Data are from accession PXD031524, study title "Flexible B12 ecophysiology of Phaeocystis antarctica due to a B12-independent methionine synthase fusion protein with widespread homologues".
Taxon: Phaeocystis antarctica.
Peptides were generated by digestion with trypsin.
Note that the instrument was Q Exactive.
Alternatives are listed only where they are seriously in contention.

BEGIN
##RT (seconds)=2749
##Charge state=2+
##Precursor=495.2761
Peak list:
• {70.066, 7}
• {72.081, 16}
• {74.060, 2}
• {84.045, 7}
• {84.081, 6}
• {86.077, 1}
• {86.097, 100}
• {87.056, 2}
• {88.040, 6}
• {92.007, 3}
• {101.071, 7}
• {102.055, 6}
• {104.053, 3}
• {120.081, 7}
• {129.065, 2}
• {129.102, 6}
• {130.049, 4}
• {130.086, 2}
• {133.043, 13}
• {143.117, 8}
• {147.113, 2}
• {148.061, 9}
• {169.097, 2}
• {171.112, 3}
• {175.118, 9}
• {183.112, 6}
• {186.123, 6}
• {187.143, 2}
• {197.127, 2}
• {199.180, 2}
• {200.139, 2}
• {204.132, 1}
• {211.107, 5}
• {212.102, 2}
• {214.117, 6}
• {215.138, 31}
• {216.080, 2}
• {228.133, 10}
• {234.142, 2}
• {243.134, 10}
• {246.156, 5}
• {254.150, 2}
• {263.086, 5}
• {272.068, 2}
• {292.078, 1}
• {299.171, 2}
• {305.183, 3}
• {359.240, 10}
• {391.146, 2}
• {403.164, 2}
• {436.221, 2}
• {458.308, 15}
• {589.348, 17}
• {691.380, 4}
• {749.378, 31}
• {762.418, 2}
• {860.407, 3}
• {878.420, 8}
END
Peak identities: 84.08 imm(K-17) | 86.10 imm(L/I) | 87.06 imm(N) | 104.05 imm(M) | 129.10 y1-18 | 130.09 y1-17 | 147.11 y1 | 200.14 a2 | 211.11 b2-17 | 214.12 int AAA | 228.13 b2 | 234.14 y2 | 299.17 b3 | 305.18 y3 | 436.22 y4 | 691.38 y7 | 762.42 y8
Likeliest peptide: LNAAAIMASK
Reliability: confident
Backbone bonds with an ion: 6 of 9
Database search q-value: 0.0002
Protein match: Phosphoglycerate kinase (PANT1444_LOCUS7628, A0A7S0HER1)
Residues the ladder does not order: L1-N2, A4-I6